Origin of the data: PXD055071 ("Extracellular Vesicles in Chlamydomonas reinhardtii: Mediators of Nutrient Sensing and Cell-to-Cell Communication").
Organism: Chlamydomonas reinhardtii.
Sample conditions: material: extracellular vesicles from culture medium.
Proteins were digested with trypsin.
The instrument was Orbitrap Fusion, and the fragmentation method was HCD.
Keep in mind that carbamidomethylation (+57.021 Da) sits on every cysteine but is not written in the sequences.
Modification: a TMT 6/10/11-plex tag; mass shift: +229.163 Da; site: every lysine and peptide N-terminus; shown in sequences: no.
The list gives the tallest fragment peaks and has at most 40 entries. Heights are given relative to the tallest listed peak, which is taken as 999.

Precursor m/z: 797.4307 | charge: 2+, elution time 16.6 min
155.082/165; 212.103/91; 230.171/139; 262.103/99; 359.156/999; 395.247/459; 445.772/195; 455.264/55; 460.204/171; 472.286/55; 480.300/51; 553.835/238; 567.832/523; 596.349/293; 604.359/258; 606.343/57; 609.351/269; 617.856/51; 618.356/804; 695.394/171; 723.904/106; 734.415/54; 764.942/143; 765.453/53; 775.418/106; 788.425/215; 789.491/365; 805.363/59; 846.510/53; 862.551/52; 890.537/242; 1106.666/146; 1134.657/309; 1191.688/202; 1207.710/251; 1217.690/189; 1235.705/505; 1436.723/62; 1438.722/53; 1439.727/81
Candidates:
  SKDTPFTPGGE: very strong, 99%
PTMs: only the fixed ones; Share of listed intensity explained: 69%; Taxon: Chlamydomonas reinhardtii; Measured neutral mass: 1592.847 Da; Residues the ladder does not order: S1-D3, P5-F6
Ions assigned:
| m/z | ion |
|---|---|
| 262.103 | y3 |
| 359.156 | y4 |
| 460.204 | y5 |
| 789.491 | b3 |
| 890.537 | b4 |
| 1134.657 | b6 |
| 567.832 | b6++ |
| 1235.705 | b7 |
| 618.356 | b7++ |
| 695.394 | b9++ |
| 723.904 | b10++ |
| 1217.690 | b7-H2O |
| 609.351 | b7-H2O++ |
| 1106.666 | a6 |
| 1207.710 | a7 |
| 788.425 | parent-H2O++ |
| 155.082 | int. PG |
| 212.103 | int. PGG |
| 230.171 | whole tag |